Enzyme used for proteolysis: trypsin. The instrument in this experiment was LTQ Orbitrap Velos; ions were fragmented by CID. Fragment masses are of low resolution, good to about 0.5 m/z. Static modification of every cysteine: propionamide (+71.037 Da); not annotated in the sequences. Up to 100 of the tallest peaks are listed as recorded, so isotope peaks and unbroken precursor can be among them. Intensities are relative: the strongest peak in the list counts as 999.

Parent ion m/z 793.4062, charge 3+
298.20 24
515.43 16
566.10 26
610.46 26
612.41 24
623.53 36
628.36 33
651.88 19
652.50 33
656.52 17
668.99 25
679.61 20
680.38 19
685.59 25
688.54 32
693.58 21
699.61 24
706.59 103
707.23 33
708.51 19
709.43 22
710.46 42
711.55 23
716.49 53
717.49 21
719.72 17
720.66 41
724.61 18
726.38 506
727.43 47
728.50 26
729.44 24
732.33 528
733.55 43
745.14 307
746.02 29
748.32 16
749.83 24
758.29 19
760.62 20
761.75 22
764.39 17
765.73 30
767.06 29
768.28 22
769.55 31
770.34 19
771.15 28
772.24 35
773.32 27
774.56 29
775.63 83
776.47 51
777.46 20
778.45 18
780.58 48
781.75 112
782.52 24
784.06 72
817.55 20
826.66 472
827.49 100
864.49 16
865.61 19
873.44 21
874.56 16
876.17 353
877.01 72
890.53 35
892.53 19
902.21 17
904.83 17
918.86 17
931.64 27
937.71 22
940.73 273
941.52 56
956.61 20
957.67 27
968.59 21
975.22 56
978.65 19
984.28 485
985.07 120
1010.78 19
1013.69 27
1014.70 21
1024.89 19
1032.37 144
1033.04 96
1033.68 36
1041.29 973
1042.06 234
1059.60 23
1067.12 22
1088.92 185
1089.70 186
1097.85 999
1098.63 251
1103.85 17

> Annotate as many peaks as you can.
298.20 b3 | 623.53 y11²⁺ | 628.36 b6 | 709.43 b7-H2O | 716.49 y13²⁺ | 732.33 y20³⁺ | 745.14 y14²⁺ | 826.66 y15²⁺ | 873.44 b8-NH3 | 876.17 y16²⁺ | 890.53 b8 | 940.73 y17²⁺ | 984.28 y18²⁺ | 1032.37 y19-H2O²⁺ or y19-NH3²⁺ | 1041.29 y19²⁺ | 1067.12 b20²⁺ | 1088.92 y20-H2O²⁺ or y20-NH3²⁺ | 1097.85 y20²⁺

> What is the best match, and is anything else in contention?
AIINSEVYGEGDIVKDTEAQVK 99%

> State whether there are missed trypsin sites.
The number of missed sites is 1: after K15.

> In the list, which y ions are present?
y11, y13, y14, y15, y16, y17, y18, y19 and y20.

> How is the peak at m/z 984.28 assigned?
m/z 984.28 corresponds to y18²⁺, i.e. the last 18 residues (SEVYGEGDIVKDTEAQVK), charge 2+.